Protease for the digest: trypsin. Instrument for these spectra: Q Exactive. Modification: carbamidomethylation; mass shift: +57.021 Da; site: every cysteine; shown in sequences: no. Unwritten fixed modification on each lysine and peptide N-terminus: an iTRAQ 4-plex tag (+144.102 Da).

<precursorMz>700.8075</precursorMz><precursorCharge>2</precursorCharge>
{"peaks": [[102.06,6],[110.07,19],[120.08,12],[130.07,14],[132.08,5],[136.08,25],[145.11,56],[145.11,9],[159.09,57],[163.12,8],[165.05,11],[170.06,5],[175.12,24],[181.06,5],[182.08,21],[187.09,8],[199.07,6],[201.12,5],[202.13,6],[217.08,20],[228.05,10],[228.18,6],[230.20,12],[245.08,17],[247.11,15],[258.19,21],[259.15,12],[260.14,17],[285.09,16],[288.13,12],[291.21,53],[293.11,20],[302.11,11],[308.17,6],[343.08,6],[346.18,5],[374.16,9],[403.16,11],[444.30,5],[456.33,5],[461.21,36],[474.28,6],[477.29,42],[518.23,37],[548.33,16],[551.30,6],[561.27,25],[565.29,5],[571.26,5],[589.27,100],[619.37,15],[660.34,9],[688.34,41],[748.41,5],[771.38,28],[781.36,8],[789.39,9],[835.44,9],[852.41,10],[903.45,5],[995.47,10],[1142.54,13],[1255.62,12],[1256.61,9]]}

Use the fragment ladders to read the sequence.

The neutral mass of the precursor (m/z 700.8075, 2+) is 1399.600 Da.

The b-ion series, read from the N-terminus, with a start of 1.007 (one proton):
b1 259.15: +258.14 = N with the terminal +144.10
b2 346.18: +87.03 = S
b3 461.21: +115.03 = D
b4 518.23: +57.02 = G
b5 589.27: +71.04 = A
b6 688.34: +99.07 = V
b7 789.39: +101.05 = T
The whole peptide (MH+ - H2O) lies 593.21 above the last b ion, matching residues not identified by this step

Sequence with mass gaps: NSDGAVT[593.21 Da].

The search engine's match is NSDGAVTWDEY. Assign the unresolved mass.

WDEY weighs 593.212, for the gap of 593.21.
Its calculated mass is 1399.601 Da, and the precursor gives 1399.600.

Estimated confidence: 99%
Fragment assignments: 182.08 [y1 +Y] | 259.15 [b1 +N] | 346.18 [b2 +S] | 461.21 [b3 +D] | 518.23 [b4 +G] | 589.27 [b5 +A] | 688.34 [b6 +V] | 789.39 [b7 +T] | 293.11 [y2-H2O] | 571.26 [b5-H2O] | 771.38 [b7-H2O] | 561.27 [a5] | 660.34 [a6] | 403.16 [int. TWD] | 102.06 [Imm-E] | 136.08 [Imm-Y] | 159.09 [Imm-W] | 145.11 [intact tag]